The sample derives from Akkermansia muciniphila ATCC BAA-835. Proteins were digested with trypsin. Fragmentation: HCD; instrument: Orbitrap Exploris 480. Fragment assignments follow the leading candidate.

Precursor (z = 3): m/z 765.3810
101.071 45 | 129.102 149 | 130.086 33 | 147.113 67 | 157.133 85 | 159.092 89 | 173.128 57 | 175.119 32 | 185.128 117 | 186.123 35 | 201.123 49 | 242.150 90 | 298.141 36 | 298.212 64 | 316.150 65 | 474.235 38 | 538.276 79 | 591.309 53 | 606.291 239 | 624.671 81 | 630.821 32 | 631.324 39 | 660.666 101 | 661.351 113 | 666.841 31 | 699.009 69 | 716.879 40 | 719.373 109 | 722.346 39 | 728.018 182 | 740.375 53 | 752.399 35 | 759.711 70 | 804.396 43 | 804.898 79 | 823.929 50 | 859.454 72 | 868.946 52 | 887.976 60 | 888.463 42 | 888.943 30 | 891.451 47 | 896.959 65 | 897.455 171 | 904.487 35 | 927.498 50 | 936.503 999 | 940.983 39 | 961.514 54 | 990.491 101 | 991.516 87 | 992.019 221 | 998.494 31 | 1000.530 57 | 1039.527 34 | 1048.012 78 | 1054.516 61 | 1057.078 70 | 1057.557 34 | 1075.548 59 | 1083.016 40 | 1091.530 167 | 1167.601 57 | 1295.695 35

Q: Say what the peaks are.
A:
m/z 147.113: y1
m/z 606.291: y6
m/z 719.373: y7
m/z 904.487: y9
m/z 961.514: y10
m/z 1075.548: y11
m/z 538.276: y11(2+)
m/z 630.821: y13(2+)
m/z 804.396: y16(2+)
m/z 896.959: y18(2+)
m/z 201.123: b2
m/z 316.150: b3
m/z 129.102: y1-H2O
m/z 130.086: y1-NH3
m/z 298.141: b3-H2O
m/z 173.128: a2
m/z 101.071: imm(Q)
m/z 159.092: imm(W)
m/z 631.324: y13(2+)+i
m/z 804.898: y16(2+)+i

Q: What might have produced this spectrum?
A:
  ISDWGKEFAGQNGGKLPSSGMK (firm, 99%)

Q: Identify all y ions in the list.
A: y1, y6, y7, y9, y10, y11, y13, y16 and y18.